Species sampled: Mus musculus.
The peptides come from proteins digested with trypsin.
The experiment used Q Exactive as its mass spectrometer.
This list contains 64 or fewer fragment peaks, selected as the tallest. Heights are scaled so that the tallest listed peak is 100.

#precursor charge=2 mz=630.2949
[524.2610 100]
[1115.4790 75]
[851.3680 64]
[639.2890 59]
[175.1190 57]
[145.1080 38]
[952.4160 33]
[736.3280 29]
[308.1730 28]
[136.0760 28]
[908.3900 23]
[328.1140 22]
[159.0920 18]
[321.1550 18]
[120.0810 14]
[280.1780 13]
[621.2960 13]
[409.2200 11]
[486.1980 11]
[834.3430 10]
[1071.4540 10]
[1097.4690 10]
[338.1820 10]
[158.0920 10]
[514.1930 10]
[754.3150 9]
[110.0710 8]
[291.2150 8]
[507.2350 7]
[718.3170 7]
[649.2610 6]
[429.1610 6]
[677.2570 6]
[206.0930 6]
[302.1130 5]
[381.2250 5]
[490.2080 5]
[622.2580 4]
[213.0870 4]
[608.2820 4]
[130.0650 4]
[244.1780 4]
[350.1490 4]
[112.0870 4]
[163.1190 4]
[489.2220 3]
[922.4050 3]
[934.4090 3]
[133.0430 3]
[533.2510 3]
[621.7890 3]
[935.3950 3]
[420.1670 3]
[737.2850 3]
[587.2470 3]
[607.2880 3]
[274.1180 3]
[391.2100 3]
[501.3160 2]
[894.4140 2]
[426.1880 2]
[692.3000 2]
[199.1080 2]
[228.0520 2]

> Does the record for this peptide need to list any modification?
Yes, as follows: an iTRAQ 4-plex tag on the N-terminus.

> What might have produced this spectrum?
(+144.10)-YTPDDWYR
Match confidence: firm, 99%

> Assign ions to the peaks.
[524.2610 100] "y3"
[1115.4790 75] "n/a"
[851.3680 64] "y6"
[639.2890 59] "y4"
[175.1190 57] "y1"
[145.1080 38] "cleaved tag"
[952.4160 33] "y7"
[736.3280 29] "b5"
[308.1730 28] "b1"
[136.0760 28] "immonium Y"
[908.3900 23] "n/a"
[328.1140 22] "PDD internal"
[159.0920 18] "immonium W"
[321.1550 18] "y2-NH3"
[120.0810 14] "n/a"
[280.1780 13] "a1"
[621.2960 13] "b4"
[409.2200 11] "b2"
[486.1980 11] "n/a"
[834.3430 10] "y6-NH3"
[1071.4540 10] "n/a"
[1097.4690 10] "n/a"
[338.1820 10] "y2"
[158.0920 10] "y1-NH3"
[514.1930 10] "PDDW internal"
[754.3150 9] "y5"
[110.0710 8] "n/a"
[291.2150 8] "n/a"
[507.2350 7] "y3-NH3"
[718.3170 7] "b5-H2O"
[649.2610 6] "n/a"
[429.1610 6] "TPDD internal"
[677.2570 6] "PDDWY internal"
[206.0930 6] "n/a"
[302.1130 5] "DW internal"
[381.2250 5] "a2"
[490.2080 5] "n/a"
[622.2580 4] "y4-NH3"
[213.0870 4] "PD internal"
[608.2820 4] "n/a"
[130.0650 4] "n/a"
[244.1780 4] "n/a"
[350.1490 4] "WY internal"
[112.0870 4] "immonium R-NH3"
[163.1190 4] "n/a"
[489.2220 3] "n/a"
[922.4050 3] "b6"
[934.4090 3] "y7-H2O"
[133.0430 3] "n/a"
[533.2510 3] "n/a"
[621.7890 3] "n/a"
[935.3950 3] "y7-NH3"
[420.1670 3] "n/a"
[737.2850 3] "y5-NH3"
[587.2470 3] "n/a"
[607.2880 3] "n/a"
[274.1180 3] "DW-CO internal"
[391.2100 3] "b2-H2O"
[501.3160 2] "n/a"
[894.4140 2] "a6"
[426.1880 2] "y6++"
[692.3000 2] "n/a"
[199.1080 2] "TP internal"
[228.0520 2] "n/a"